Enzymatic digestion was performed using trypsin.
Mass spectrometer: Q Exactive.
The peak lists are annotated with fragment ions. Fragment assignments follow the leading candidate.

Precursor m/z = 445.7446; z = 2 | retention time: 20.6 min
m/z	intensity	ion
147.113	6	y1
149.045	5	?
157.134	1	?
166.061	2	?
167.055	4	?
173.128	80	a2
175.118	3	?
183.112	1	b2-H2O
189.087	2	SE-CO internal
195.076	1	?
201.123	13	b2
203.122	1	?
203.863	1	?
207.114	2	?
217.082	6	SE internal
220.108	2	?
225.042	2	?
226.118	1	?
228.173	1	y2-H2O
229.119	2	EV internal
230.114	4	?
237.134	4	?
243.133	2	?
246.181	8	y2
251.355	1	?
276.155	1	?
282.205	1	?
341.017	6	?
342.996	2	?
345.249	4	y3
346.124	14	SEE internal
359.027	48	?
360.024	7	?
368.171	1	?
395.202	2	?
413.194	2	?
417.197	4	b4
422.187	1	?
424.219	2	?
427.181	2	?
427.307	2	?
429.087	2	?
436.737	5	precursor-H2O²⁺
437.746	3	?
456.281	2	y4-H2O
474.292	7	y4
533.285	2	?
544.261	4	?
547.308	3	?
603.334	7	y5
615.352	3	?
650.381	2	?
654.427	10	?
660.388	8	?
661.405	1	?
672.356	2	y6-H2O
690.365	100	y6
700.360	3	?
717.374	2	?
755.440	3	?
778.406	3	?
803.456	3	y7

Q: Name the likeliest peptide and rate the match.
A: SLSEEVVK
Match confidence: 0.99
Alternative assignments: -

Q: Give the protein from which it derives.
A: (thale cress) hypothetical protein (AN1_LOCUS13431, A0A654F8X5), residues 93 to 100; the same sequence is also encoded elsewhere (other genes: 1).